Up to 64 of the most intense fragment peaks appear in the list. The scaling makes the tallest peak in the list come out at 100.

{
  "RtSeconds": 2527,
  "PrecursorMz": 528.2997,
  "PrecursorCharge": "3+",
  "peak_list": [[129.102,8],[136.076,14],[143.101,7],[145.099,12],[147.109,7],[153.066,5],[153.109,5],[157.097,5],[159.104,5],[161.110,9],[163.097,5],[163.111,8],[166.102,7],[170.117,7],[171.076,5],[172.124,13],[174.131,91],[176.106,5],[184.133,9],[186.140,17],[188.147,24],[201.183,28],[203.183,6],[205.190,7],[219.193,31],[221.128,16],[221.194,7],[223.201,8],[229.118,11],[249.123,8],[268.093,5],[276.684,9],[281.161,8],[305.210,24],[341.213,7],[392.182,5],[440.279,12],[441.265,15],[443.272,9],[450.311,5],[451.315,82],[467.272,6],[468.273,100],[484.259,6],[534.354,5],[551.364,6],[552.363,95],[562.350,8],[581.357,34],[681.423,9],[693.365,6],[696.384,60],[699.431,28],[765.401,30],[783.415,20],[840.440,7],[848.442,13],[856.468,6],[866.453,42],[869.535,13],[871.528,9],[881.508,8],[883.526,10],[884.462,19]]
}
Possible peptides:
* (itraq8)-YLDSTFTK(itraq8) (firm)
Modifications: an iTRAQ 8-plex tag on the N-terminus and an iTRAQ 8-plex tag on K8
Chemical formula: C59[13C]14H115N15[15N]2O21
Theoretical neutral mass: 1581.8864 Da
Error: -5.7 ppm
Share of listed intensity explained: 57%
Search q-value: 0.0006
Protein match: Coagulation factor V (F5, Q28107)
Neutral mass: 1581.877 Da
Order taken from the database: none
Fragment assignments:
  136.076 Imm-Y
  221.128 int. TF-CO
  229.118 int. LD
  249.123 int. TF
  276.684 y2^2
  305.210 whole tag
  341.213 y3-H2O^2
  440.279 a1
  451.315 y1
  468.273 b1
  534.354 y2-H2O
  552.363 y2
  581.357 b2
  681.423 y3-H2O
  696.384 b3
  699.431 y3
  765.401 b4-H2O
  783.415 b4
  856.468 a5
  866.453 b5-H2O
  884.462 b5

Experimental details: The sample derives from Bos taurus. The sample: material: serum; extract: abundant protein depletion (ProteoMiner), tryptic peptides. The proteins underwent trypsin digestion. MS/MS on LTQ Orbitrap, fragmentation by HCD.